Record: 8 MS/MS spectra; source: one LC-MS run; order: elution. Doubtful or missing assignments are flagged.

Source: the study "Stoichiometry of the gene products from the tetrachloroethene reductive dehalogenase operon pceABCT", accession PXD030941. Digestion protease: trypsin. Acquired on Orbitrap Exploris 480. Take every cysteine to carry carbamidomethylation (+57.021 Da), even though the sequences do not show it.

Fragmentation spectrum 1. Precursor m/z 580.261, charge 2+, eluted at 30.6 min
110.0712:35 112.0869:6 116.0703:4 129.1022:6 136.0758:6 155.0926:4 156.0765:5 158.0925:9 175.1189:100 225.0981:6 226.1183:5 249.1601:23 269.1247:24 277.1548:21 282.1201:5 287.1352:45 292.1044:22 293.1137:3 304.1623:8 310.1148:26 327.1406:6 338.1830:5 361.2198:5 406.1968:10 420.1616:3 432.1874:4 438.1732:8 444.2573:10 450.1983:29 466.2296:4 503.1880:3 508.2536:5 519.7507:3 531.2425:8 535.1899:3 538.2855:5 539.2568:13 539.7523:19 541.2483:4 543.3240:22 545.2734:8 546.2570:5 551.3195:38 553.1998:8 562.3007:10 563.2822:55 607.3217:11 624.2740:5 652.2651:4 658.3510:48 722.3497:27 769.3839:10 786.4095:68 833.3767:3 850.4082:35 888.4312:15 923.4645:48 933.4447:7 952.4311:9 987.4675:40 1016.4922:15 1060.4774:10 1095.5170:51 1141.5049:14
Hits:
1) GDHQDVM[Oxidation]SVR, very strong, 99%
Modified residues: oxidation on M7
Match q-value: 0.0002
Neutral mass: 1158.507 Da
Order taken from the database: G1-D2, S8-V9
Peaks accounted for: 175.12 (y1), 361.22 (y3), 508.25 (y4), 607.32 (y5), 304.16 (y5^2+), 722.35 (y6), 850.41 (y7), 987.47 (y8), 310.11 (b3), 438.17 (b4), 553.20 (b5), 652.27 (b6), 158.09 (y1-NH3), 444.26 (y4-CH4SO), 543.32 (y5-CH4SO), 658.35 (y6-CH4SO), 786.41 (y7-CH4SO), 833.38 (y7-NH3), 923.46 (y8-CH4SO), 292.10 (b3-H2O), 420.16 (b4-H2O), 535.19 (b5-H2O), 282.12 (a3), 624.27 (a6), 110.07 (immonium H), 112.09 (immonium R-NH3)

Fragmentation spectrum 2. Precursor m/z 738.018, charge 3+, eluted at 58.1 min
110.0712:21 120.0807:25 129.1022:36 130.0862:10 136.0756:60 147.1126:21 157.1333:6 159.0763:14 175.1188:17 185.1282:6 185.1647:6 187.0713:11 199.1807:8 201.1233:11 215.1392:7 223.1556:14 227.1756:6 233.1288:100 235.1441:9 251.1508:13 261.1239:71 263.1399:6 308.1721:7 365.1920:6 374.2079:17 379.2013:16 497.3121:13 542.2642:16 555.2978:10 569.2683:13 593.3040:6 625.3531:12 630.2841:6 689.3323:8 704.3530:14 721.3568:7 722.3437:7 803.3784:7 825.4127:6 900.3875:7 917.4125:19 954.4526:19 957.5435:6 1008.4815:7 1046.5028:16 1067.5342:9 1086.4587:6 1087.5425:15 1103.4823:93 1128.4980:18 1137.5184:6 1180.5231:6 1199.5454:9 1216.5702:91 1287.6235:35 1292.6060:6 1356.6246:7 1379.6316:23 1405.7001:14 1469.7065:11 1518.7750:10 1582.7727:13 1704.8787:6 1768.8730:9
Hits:
1) DAQESVIILDSRPDDM[Oxidation]YTK, moderate, 75%
2) anything else, very weak, 25%
Neutral mass: 2211.032 Da
Peaks accounted for: 147.11 (y1), 1128.50 (y9), 1356.62 (y11), 1469.71 (y12), 1582.77 (y13), 1768.87 (y15), 187.07 (b2), 630.28 (b6), 129.10 (y1-H2O), 130.09 (y1-NH3), 1292.61 (y11-CH4SO), 1405.70 (y12-CH4SO), 1518.78 (y13-CH4SO), 1704.88 (y15-CH4SO), 1067.53 (b10-NH3), 704.35 (b13-NH3^2+), 159.08 (a2), 136.08 (immonium Y)

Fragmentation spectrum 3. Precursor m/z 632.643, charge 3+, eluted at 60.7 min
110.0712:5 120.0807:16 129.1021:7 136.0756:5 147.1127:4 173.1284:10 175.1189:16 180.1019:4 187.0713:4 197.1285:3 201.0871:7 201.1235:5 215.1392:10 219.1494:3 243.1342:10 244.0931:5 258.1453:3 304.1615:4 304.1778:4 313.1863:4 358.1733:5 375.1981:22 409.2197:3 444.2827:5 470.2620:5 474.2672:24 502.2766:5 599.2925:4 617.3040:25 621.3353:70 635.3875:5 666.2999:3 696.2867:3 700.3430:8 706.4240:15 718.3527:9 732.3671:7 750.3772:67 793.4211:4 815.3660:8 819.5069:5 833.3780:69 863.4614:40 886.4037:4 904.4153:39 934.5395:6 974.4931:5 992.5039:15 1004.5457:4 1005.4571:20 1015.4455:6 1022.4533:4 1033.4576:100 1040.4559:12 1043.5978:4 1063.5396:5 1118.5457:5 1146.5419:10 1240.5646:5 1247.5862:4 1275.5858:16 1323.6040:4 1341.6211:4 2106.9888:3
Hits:
1) RFPTDTDAELEFVAER, very strong, 99%
Modified residues: none
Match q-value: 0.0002
Neutral mass: 1894.907 Da
Order taken from the database: R1-F2, P3-T4
Peaks accounted for: 175.12 (y1), 304.16 (y2), 375.20 (y3), 474.27 (y4), 621.34 (y5), 750.38 (y6), 863.46 (y7), 992.50 (y8), 1063.54 (y9), 304.18 (b2), 502.28 (b4), 617.30 (b5), 718.35 (b6), 833.38 (b7), 904.42 (b8), 1033.46 (b9), 1146.54 (b10), 1275.59 (b11), 358.17 (y3-NH3), 732.37 (y6-H2O), 974.49 (y8-H2O), 599.29 (b5-H2O), 700.34 (b6-H2O), 815.37 (b7-H2O), 886.40 (b8-H2O), 1015.45 (b9-H2O), 1005.46 (a9), 1118.55 (a10), 1247.59 (a11), 187.07 (internal-DA), 201.09 (internal-AE), 215.14 (internal-EL-CO), 243.13 (internal-EL), 120.08 (immonium F)

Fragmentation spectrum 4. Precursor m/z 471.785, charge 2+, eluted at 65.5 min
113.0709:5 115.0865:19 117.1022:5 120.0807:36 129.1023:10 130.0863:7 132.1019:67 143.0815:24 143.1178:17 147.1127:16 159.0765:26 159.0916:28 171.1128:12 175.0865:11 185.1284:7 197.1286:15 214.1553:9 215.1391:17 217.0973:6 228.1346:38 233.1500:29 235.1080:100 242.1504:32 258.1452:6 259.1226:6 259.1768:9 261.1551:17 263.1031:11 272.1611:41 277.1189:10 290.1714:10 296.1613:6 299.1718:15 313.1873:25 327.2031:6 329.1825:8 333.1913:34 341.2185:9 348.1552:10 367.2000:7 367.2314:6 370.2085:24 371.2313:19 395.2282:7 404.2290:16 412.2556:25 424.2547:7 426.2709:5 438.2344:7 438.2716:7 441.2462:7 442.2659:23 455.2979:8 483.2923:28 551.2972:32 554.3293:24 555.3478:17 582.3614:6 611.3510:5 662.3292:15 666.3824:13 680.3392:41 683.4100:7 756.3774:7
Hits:
1) AAVQIAVGTL, very strong, 99%
Modified residues: none
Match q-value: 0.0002
Neutral mass: 941.555 Da
Order taken from the database: none
Peaks accounted for: 132.10 (y1), 233.15 (y2), 290.17 (y3), 143.08 (b2), 242.15 (b3), 370.21 (b4), 483.29 (b5), 554.33 (b6), 215.14 (y2-H2O), 272.16 (y3-H2O), 371.23 (y4-H2O), 442.27 (y5-H2O), 555.35 (y6-H2O), 683.41 (y7-H2O), 115.09 (a2), 214.16 (a3), 455.30 (a5), 228.13 (internal-AVG), 258.15 (internal-VGT), 299.17 (internal-AVQ), 313.19 (internal-QIA), 329.18 (internal-AVGT), 341.22 (internal-VQI), 412.26 (internal-AVQI)

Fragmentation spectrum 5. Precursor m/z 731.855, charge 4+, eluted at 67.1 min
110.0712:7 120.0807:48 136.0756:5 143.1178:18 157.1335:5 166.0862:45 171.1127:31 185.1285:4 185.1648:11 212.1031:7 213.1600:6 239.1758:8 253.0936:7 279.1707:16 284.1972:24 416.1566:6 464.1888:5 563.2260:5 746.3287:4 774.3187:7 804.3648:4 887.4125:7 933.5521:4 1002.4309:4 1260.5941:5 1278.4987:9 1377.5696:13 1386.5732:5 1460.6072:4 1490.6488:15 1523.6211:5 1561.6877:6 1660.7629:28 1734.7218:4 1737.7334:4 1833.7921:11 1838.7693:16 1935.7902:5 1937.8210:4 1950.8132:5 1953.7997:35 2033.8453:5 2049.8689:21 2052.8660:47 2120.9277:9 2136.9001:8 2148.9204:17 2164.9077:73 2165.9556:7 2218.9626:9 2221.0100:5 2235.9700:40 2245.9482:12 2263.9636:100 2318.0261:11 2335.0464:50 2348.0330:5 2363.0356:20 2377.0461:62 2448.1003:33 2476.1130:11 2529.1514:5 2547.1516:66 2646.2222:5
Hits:
1) VAIVDTDVHHGDGTQDIFYHDPNVLF, strong, 90%
Modified residues: none
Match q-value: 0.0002
Neutral mass: 2923.391 Da
Order taken from the database: V1-A2, V4-D16, I17-H20, D21-N23
Peaks accounted for: 166.09 (y1), 279.17 (y2), 171.11 (b2), 284.20 (b3), 1660.76 (b16), 2221.01 (b20), 2547.15 (b23), 2646.22 (b24), 2318.03 (b21-H2O), 2529.15 (b23-H2O), 143.12 (a2), 416.16 (internal-YHD), 464.19 (internal-HDPN), 563.23 (internal-FYHD), 110.07 (immonium H), 120.08 (immonium F), 136.08 (immonium Y)

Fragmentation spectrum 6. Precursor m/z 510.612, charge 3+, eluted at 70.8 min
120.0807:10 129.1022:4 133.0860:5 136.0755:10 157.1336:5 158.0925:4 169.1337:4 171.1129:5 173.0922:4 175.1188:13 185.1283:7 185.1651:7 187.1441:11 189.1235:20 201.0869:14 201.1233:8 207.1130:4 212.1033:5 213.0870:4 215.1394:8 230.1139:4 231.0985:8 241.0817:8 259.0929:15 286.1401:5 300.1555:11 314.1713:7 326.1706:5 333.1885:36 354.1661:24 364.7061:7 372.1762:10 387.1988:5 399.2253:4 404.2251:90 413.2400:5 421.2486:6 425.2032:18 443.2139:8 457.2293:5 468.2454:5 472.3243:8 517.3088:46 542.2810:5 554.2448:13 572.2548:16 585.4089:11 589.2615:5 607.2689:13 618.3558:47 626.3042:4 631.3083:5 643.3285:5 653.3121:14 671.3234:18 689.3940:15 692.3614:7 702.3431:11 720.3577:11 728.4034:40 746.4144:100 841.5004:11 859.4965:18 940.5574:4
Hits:
1) EELAEVLGATLAGTR, very strong, 99%
Modified residues: none
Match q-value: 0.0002
Neutral mass: 1528.814 Da
Order taken from the database: G13-T14
Peaks accounted for: 175.12 (y1), 333.19 (y3), 404.23 (y4), 517.31 (y5), 618.36 (y6), 689.39 (y7), 746.41 (y8), 859.50 (y9), 259.09 (b2), 372.18 (b3), 443.21 (b4), 572.25 (b5), 671.32 (b6), 158.09 (y1-NH3), 387.20 (y4-NH3), 728.40 (y8-H2O), 364.71 (y8-H2O^2+), 421.25 (y9-H2O^2+), 940.56 (y10-H2O), 241.08 (b2-H2O), 354.17 (b3-H2O), 425.20 (b4-H2O), 554.24 (b5-H2O), 653.31 (b6-H2O), 231.10 (a2), 643.33 (a6), 157.13 (internal-LA-CO), 171.11 (internal-LG), 173.09 (internal-AT), 185.13 (internal-LA), 187.14 (internal-TL-CO), 201.09 (internal-AE), 212.10 (internal-GAT-H2O), 215.14 (internal-TL), 230.11 (internal-GAT), 300.16 (internal-AEV), 314.17 (internal-ELA), 399.23 (internal-EVLG), 413.24 (internal-LAEV)

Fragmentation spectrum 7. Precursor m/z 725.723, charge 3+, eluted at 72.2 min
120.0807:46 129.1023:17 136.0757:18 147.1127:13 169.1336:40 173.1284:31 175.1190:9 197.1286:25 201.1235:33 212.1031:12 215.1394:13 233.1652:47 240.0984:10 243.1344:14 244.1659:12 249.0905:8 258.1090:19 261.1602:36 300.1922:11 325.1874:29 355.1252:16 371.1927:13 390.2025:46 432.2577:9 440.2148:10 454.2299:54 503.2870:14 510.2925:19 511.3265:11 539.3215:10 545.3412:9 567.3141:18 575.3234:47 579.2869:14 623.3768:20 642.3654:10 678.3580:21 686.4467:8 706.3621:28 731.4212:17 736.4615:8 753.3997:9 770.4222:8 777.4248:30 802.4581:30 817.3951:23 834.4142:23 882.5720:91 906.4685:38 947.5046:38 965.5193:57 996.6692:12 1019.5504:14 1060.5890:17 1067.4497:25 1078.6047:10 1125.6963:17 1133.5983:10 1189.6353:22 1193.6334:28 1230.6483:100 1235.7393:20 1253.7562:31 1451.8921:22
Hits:
1) SIVAGGVTM[Oxidation]LPNIEVVEQFR, very strong, 99%
Modified residues: oxidation on M9
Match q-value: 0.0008
Neutral mass: 2174.147 Da
Order taken from the database: S1-I2, A4-L10, E17-F19
Peaks accounted for: 175.12 (y1), 579.29 (y4), 678.36 (y5), 777.42 (y6), 906.47 (y7), 1019.55 (y8), 1133.60 (y9), 1230.65 (y10), 201.12 (b2), 300.19 (b3), 173.13 (a2), 325.19 (internal-LPN), 454.23 (internal-PNIE), 120.08 (immonium F)

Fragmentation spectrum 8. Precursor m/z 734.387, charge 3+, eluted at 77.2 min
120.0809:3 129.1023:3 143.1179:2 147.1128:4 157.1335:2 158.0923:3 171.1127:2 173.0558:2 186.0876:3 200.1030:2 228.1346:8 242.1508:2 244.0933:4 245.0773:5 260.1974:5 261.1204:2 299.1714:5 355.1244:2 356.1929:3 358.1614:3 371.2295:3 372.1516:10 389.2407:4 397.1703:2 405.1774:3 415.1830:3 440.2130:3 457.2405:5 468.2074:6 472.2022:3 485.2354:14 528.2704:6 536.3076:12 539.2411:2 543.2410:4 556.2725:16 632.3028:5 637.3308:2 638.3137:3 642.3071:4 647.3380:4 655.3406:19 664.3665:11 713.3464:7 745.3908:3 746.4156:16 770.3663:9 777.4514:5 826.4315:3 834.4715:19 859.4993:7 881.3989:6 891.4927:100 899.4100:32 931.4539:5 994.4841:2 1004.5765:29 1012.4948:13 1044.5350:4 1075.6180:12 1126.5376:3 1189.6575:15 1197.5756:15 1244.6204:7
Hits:
1) N[Deamidated]GAQIAVDEINALGGIQFELK, strong, 95%
Modified residues: deamidation on N1
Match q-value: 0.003
Neutral mass: 2200.139 Da
Order taken from the database: N1-G2
Peaks accounted for: 147.11 (y1), 260.20 (y2), 389.24 (y3), 536.31 (y4), 664.37 (y5), 777.45 (y6), 834.47 (y7), 891.49 (y8), 1004.58 (y9), 1075.62 (y10), 1189.66 (y11), 173.06 (b2), 244.09 (b3), 372.15 (b4), 485.24 (b5), 556.27 (b6), 655.34 (b7), 770.37 (b8), 899.41 (b9), 1012.49 (b10), 1126.54 (b11), 1197.58 (b12), 129.10 (y1-H2O), 371.23 (y3-H2O), 647.34 (y5-NH3), 355.12 (b4-NH3), 468.21 (b5-NH3), 539.24 (b6-NH3), 637.33 (b7-H2O), 638.31 (b7-NH3), 881.40 (b9-H2O), 994.48 (b10-H2O), 457.24 (a5), 143.12 (internal-AV-CO), 158.09 (internal-NA-CO), 171.11 (internal-AV), 186.09 (internal-NA), 200.10 (internal-AQ), 228.13 (internal-IN), 242.15 (internal-QI), 245.08 (internal-DE), 299.17 (internal-INA), 356.19 (internal-NALG), 358.16 (internal-DEI), 405.18 (internal-QFE), 415.18 (internal-AVDE), 472.20 (internal-DEIN), 120.08 (immonium F)